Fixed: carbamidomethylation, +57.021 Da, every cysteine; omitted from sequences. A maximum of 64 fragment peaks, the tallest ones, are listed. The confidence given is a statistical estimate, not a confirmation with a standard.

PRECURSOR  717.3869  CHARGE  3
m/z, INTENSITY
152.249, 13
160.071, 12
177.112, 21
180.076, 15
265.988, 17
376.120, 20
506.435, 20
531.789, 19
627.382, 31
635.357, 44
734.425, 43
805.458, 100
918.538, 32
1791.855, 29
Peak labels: nothing assigned
Proposed peptide: no reliable match
Neutral mass: 2149.139 Da

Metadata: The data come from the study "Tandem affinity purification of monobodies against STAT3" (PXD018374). The biological material was derived from Homo sapiens. Acquired on Q Exactive.